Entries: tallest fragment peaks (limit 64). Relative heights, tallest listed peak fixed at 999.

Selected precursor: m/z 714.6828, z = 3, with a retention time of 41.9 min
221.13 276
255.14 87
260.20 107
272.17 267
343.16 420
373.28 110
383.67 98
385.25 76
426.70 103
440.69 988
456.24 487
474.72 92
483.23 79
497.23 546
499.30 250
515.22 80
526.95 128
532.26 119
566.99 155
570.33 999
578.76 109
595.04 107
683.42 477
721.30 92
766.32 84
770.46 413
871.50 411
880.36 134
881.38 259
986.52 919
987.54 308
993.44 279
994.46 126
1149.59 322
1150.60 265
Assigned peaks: 221.13 = a2, 255.14 = y2-17, 272.17 = y2, 383.67 = b6^2, 385.25 = y3, 440.69 = b7^2, 497.23 = b8^2, 499.30 = y4, 515.22 = b4, 570.33 = y5, 578.76 = b9^2, 683.42 = y6, 721.30 = b12-18^2, 766.32 = b6, 770.46 = y7, 871.50 = y8, 880.36 = b7, 986.52 = y9, 993.44 = b8, 1149.59 = y10
Ranking:
#1 TFHEHNNLYDTSLANLPR (99%)
Mods: none; Calculated mass: 2141.0290 Da; Precursor error: -1.1 ppm; Bond coverage: 12 of 17; Protein match: N-terminal acetyltransferase B complex subunit MDM20 (MDM20, Q12387); Organism: Saccharomyces cerevisiae; Neutral mass: 2141.027 Da; Order taken from the database: T1-E4, H5-N6, P17-R18

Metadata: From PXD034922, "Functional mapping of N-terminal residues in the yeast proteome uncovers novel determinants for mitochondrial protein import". The sample originates from Saccharomyces cerevisiae. Experimental condition: strain: BY4741; material: cells; genotype: NAT3-protein A tagged; treatment: bait Nat3p (NatB); extract: IgG affinity purification of translating ribosomes (sel-TRAP). The protein sample was treated with trypsin for digestion. Acquisition details: instrument Q Exactive, fragmentation HCD.